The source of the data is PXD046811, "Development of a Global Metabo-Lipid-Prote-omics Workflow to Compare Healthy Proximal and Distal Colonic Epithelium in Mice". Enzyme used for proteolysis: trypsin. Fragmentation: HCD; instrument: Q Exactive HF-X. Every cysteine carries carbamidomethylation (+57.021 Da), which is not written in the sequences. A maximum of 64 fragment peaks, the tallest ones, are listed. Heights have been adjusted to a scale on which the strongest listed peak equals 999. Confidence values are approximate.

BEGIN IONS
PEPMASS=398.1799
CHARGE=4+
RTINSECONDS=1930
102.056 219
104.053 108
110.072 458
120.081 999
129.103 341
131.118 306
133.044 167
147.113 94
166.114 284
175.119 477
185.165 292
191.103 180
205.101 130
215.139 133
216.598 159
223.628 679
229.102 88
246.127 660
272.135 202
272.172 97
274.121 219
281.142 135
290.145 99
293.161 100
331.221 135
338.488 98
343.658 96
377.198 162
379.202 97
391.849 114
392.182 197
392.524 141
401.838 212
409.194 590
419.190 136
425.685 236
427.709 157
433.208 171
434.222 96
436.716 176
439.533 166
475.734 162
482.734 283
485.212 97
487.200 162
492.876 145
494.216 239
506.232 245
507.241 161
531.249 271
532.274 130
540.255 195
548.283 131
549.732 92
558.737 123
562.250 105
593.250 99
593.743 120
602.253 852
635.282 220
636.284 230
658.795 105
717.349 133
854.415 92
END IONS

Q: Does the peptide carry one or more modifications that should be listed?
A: The answer is no.

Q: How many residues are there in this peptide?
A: The peptide is 13 residues long.

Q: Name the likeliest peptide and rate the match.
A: LCLSEHSSDDDRR
P(correct): 99%
Next best: none close

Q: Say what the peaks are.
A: {"102.056": "imm(E)", "110.072": "imm(H)", "133.044": "imm(C(cam))", "166.114": "y2++", "175.119": "y1", "223.628": "y3++", "246.127": "a2", "272.135": "y4-H2O++", "274.121": "b2", "281.142": "y4++", "331.221": "y2", "401.838": "y10+++", "425.685": "y7++", "439.533": "y11+++", "485.212": "y8-H2O++", "492.876": "y12+++", "494.216": "y8++", "549.732": "y9-H2O++", "558.737": "y9++", "593.250": "y10-H2O++", "593.743": "y10-NH3++", "602.253": "y10++", "658.795": "y11++"}
Likely also present: VIQHNALEDR [z=3] - y2 290.145, y3 419.190, y4 532.274, y6 717.349, y7 854.415